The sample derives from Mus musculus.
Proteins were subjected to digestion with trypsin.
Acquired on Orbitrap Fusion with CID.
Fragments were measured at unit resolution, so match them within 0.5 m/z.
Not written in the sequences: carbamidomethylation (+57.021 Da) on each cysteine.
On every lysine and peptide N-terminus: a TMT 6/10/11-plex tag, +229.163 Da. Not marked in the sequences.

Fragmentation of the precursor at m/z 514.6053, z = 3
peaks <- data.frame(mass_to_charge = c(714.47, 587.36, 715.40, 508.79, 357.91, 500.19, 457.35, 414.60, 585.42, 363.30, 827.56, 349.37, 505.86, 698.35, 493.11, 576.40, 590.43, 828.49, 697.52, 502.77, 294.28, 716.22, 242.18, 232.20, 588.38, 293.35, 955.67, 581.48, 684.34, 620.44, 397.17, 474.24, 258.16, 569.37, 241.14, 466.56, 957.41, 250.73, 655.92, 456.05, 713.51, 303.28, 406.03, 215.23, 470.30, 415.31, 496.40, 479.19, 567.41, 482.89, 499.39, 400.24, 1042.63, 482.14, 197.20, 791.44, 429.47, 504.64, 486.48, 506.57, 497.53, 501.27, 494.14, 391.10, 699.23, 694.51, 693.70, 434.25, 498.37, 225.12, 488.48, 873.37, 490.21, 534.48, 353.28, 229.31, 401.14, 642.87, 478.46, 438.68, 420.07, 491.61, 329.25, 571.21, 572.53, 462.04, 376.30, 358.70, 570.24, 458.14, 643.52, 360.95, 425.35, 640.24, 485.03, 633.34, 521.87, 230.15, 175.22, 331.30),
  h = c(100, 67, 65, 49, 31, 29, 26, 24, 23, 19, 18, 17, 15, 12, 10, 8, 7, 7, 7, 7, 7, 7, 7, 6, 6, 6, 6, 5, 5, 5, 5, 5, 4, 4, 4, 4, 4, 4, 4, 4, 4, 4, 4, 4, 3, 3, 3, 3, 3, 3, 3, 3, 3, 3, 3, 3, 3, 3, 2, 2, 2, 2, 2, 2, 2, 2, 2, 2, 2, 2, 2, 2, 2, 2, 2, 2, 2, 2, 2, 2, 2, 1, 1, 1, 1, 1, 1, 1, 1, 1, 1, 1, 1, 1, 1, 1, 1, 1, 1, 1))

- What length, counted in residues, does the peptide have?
  The peptide is 11 residues long.

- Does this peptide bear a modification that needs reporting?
  No.

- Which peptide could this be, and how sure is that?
  QVQEIQSHMGR
Match confidence: very high

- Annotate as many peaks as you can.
  232.20 y2
250.73 y4^2
294.28 y5^2
349.37 y6-18^2
357.91 b4^2 or y6^2
363.30 y3
414.60 b5^2 or y7^2
457.35 b2
500.19 y4
501.27 y4 isotope
508.79 precursor-18^3
567.41 b3-18
569.37 y5-18
570.24 y5-18 isotope
585.42 b3
587.36 y5
588.38 y5 isotope
590.43 b8^2
655.92 b9^2
698.35 y6-17
699.23 y6-17 isotope
714.47 b4
827.56 b5
955.67 b6
1042.63 b7

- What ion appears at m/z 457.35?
  m/z 457.35: b2, the first 2 residues (QV), charge 1+.